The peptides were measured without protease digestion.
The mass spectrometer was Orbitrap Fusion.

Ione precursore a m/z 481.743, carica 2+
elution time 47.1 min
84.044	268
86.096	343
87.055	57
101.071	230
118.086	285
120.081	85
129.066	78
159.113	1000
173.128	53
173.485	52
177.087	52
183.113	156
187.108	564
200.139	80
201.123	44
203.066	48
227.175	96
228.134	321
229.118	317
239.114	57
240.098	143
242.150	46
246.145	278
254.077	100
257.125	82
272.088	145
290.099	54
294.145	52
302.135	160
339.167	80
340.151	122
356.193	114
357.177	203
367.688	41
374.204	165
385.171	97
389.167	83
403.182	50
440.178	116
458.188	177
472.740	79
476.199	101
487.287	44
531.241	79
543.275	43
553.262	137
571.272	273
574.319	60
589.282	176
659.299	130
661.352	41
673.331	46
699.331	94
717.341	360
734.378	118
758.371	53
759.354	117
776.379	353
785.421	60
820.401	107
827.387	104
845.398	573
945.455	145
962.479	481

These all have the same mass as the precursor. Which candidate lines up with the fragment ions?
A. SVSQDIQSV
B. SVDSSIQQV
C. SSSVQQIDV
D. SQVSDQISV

The answer is B. For the b and y ions, the match counts are 5 for A, 14 for B, 2 for C and 3 for D.

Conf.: almost certain, 99%
Labelled peaks:
ion	m/z
immonium Q-NH3	84.044
immonium L/I	86.096
immonium Q	101.071
y(1)	118.086
a(2)	159.113
internal-SI-CO	173.128
internal-SI-H2O	183.113
b(2)	187.108
internal-SI	201.123
internal-DS	203.066
y(2)-H2O	228.134
y(2)-NH3	229.118
internal-IQ	242.150
y(2)	246.145
internal-QQ	257.125
internal-DSS-H2O	272.088
internal-DSS	290.099
b(3)	302.135
y(3)-H2O	356.193
y(3)-NH3	357.177
y(3)	374.204
b(4)	389.167
internal-DSSI	403.182
b(5)-H2O	458.188
precursor-H2O++	472.740
b(5)	476.199
y(4)	487.287
b(6)-H2O	571.272
y(5)	574.319
b(6)	589.282
y(6)	661.352
b(7)-H2O	699.331
b(7)	717.341
y(7)-H2O	758.371
y(7)-NH3	759.354
y(7)	776.379
b(8)-H2O	827.387
b(8)	845.398
precursor	962.479